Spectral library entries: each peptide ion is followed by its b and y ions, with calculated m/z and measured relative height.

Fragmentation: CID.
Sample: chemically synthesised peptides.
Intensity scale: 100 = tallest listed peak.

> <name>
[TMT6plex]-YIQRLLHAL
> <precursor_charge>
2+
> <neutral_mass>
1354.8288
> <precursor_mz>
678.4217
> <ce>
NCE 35
1) 340.198 ... 10 "y3"
2) 361.737 ... 2 "y6²⁺"
3) 393.234 ... 11 "b1"
4) 395.742 ... 7 "b4²⁺"
5) 452.284 ... 3 "b5²⁺"
6) 453.282 ... 3 "y4"
7) 506.318 ... 10 "b2"
8) 508.826 ... 8 "b6²⁺"
9) 566.366 ... 3 "y5"
10) 577.356 ... 100 "b7²⁺"
11) 612.874 ... 97 "b8²⁺"
12) 634.376 ... 13 "b3"
13) 722.467 ... 5 "y6"
14) 790.477 ... 7 "b4"
15) 850.526 ... 8 "y7"
16) 903.561 ... 5 "b5"
17) 963.610 ... 18 "y8"
18) 1016.645 ... 20 "b6"

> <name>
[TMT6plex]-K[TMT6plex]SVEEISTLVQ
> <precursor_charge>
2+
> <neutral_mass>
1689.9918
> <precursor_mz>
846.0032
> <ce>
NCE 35
1) 516.310 ... 5 "b5²⁺"
2) 572.853 ... 8 "b6²⁺"
3) 587.428 ... 1 "b1"
4) 616.369 ... 10 "b7²⁺"
5) 666.892 ... 28 "b8²⁺"
6) 723.434 ... 81 "b9²⁺"
7) 773.529 ... 100 "b3"
8) 902.571 ... 2 "b4"
9) 1031.614 ... 3 "b5"
10) 1144.698 ... 6 "b6"
11) 1231.730 ... 3 "b7"
12) 1332.777 ... 2 "b8"
13) 1445.862 ... 3 "b9"
14) 1544.930 ... 2 "b10"

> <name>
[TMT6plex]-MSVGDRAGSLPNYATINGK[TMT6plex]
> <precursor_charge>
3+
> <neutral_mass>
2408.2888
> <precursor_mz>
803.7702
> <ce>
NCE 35
1) 330.716 ... 5 "y4²⁺"
2) 361.211 ... 8 "b1"
3) 376.276 ... 50 "y1"
4) 416.758 ... 5 "y6²⁺"
5) 433.297 ... 39 "y2"
6) 438.234 ... 5 "b6²⁺"
7) 448.243 ... 11 "b2"
8) 473.753 ... 24 "b7²⁺"
9) 498.290 ... 5 "y7²⁺"
10) 502.263 ... 5 "b8²⁺"
11) 545.779 ... 34 "b9²⁺"
12) 547.311 ... 63 "b3"
13) 555.311 ... 3 "y8²⁺"
14) 602.321 ... 26 "b10²⁺"
15) 603.838 ... 18 "y9²⁺"
16) 604.333 ... 18 "b4"
17) 650.848 ... 8 "b11²⁺"
18) 660.424 ... 42 "y4"
19) 703.896 ... 21 "y11²⁺"
20) 707.869 ... 47 "b12²⁺"
21) 719.360 ... 66 "b5"
22) 732.406 ... 26 "y12²⁺"
23) 761.472 ... 68 "y5"
24) 767.925 ... 76 "y13²⁺"
25) 789.401 ... 76 "b13²⁺"
26) 824.919 ... 32 "b14²⁺"
27) 832.509 ... 29 "y6"
28) 845.976 ... 100 "y14²⁺"
29) 875.461 ... 55 "b6"
30) 903.489 ... 16 "y15²⁺"
31) 931.985 ... 55 "b16²⁺"
32) 946.498 ... 11 "b7"
33) 981.534 ... 13 "y17²⁺"
34) 989.007 ... 24 "b17²⁺"
35) 995.572 ... 13 "y7"
36) 1003.519 ... 16 "b8"
37) 1017.517 ... 24 "b18²⁺"
38) 1025.050 ... 24 "y18²⁺"
39) 1090.551 ... 50 "b9"
40) 1109.615 ... 16 "y8"
41) 1203.635 ... 21 "b10"
42) 1206.668 ... 18 "y9"
43) 1300.688 ... 3 "b11"
44) 1319.752 ... 3 "y10"
45) 1414.731 ... 5 "b12"
46) 1648.831 ... 3 "b14"

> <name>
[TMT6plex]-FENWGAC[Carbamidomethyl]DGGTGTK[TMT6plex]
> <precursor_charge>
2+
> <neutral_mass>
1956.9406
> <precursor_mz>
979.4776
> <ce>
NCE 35
1) 376.276 ... 10 "y1"
2) 377.239 ... 7 "b1"
3) 477.323 ... 5 "y2"
4) 506.281 ... 12 "b2"
5) 534.345 ... 8 "y3"
6) 620.324 ... 15 "b3"
7) 635.393 ... 5 "y4"
8) 692.414 ... 4 "y5"
9) 749.435 ... 100 "y6"
10) 806.403 ... 16 "b4"
11) 863.425 ... 12 "b5"
12) 864.462 ... 11 "y7"
13) 934.462 ... 14 "b6"
14) 1024.493 ... 11 "y8"
15) 1094.493 ... 6 "b7"
16) 1095.530 ... 5 "y9"
17) 1152.552 ... 28 "y10"
18) 1209.520 ... 81 "b8"
19) 1266.541 ... 2 "b9"
20) 1323.562 ... 4 "b10"
21) 1338.631 ... 11 "y11"
22) 1424.610 ... 4 "b11"
23) 1452.674 ... 7 "y12"
24) 1581.716 ... 6 "y13"
25) 1582.679 ... 6 "b13"

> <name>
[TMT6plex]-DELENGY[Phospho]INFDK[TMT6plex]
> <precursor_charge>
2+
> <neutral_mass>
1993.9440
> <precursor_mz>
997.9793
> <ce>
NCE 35
1) 345.197 ... 25 "b1"
2) 376.276 ... 100 "y1"
3) 474.240 ... 29 "b2"
4) 491.303 ... 15 "y2"
5) 554.768 ... 2 "y6²⁺"
6) 583.278 ... 2 "y7²⁺"
7) 587.324 ... 22 "b3"
8) 638.371 ... 16 "y3"
9) 640.300 ... 4 "y8²⁺"
10) 704.821 ... 6 "y9²⁺"
11) 716.366 ... 56 "b4"
12) 752.414 ... 32 "y4"
13) 761.363 ... 2 "y10²⁺"
14) 830.409 ... 36 "b5"
15) 865.498 ... 36 "y5"
16) 887.431 ... 24 "b6"
17) 1108.528 ... 7 "y6"
18) 1130.460 ... 24 "b7"
19) 1165.549 ... 55 "y7"
20) 1243.545 ... 14 "b8"
21) 1279.592 ... 33 "y8"
22) 1357.587 ... 11 "b9"
23) 1408.635 ... 6 "y9"
24) 1504.656 ... 13 "b10"
25) 1521.719 ... 25 "y10"
26) 1619.683 ... 65 "b11"
27) 1650.761 ... 7 "y11"

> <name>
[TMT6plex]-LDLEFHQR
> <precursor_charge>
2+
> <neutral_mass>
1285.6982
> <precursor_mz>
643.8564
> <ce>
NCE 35
1) 303.178 ... 5 "y2"
2) 343.254 ... 17 "b1"
3) 415.219 ... 1 "y6²⁺"
4) 440.236 ... 8 "y3"
5) 458.281 ... 100 "b2"
6) 492.771 ... 11 "b6²⁺"
7) 556.801 ... 30 "b7²⁺"
8) 571.365 ... 11 "b3"
9) 587.305 ... 68 "y4"
10) 700.408 ... 67 "b4"
11) 716.347 ... 11 "y5"
12) 829.432 ... 99 "y6"
13) 847.476 ... 29 "b5"
14) 944.458 ... 30 "y7"
15) 984.535 ... 21 "b6"
16) 1112.594 ... 18 "b7"

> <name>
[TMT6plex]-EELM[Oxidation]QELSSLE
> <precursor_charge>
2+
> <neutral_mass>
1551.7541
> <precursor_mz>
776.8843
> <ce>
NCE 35
1) 261.145 ... 8 "y2"
2) 348.177 ... 15 "y3"
3) 435.209 ... 31 "y4"
4) 548.293 ... 23 "y5"
5) 601.339 ... 15 "b3"
6) 677.335 ... 8 "y6"
7) 748.375 ... 46 "b4"
8) 805.394 ... 15 "y7"
9) 876.433 ... 15 "b5"
10) 952.429 ... 8 "y8"
11) 1005.476 ... 69 "b6"
12) 1118.560 ... 100 "b7"
13) 1205.592 ... 54 "b8"
14) 1292.624 ... 46 "b9"

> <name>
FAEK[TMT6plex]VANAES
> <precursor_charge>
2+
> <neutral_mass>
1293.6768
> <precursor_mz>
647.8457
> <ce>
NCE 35
1) 235.092 ... 2 "y2"
2) 306.130 ... 2 "y3"
3) 348.155 ... 1 "b3"
4) 402.744 ... 4 "b5²⁺"
5) 420.173 ... 8 "y4"
6) 438.263 ... 2 "b6²⁺"
7) 474.272 ... 3 "y7²⁺"
8) 491.210 ... 9 "y5"
9) 495.285 ... 8 "b7²⁺"
10) 530.803 ... 25 "b8²⁺"
11) 538.793 ... 7 "y8²⁺"
12) 574.311 ... 2 "y9²⁺"
13) 590.278 ... 6 "y6"
14) 595.324 ... 100 "b9²⁺"
15) 705.413 ... 12 "b4"
16) 804.482 ... 20 "b5"
17) 875.519 ... 24 "b6"
18) 947.536 ... 2 "y7"
19) 989.562 ... 12 "b7"
20) 1060.599 ... 8 "b8"

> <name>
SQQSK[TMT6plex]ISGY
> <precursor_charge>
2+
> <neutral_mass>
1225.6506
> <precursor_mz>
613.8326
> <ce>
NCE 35
1) 182.081 ... 6 "y1"
2) 216.098 ... 7 "b2"
3) 239.103 ... 6 "y2"
4) 326.135 ... 19 "y3"
5) 344.156 ... 5 "b3"
6) 394.727 ... 9 "b5²⁺"
7) 398.742 ... 3 "y5²⁺"
8) 431.188 ... 6 "b4"
9) 439.219 ... 24 "y4"
10) 442.258 ... 11 "y6²⁺"
11) 451.269 ... 45 "b6²⁺"
12) 494.785 ... 35 "b7²⁺"
13) 506.287 ... 29 "y7²⁺"
14) 523.296 ... 100 "b8²⁺"
15) 570.317 ... 11 "y8²⁺"
16) 788.446 ... 35 "b5"
17) 796.477 ... 7 "y5"
18) 883.509 ... 19 "y6"
19) 901.530 ... 51 "b6"
20) 988.562 ... 3 "b7"
21) 1011.567 ... 17 "y7"
22) 1045.584 ... 1 "b8"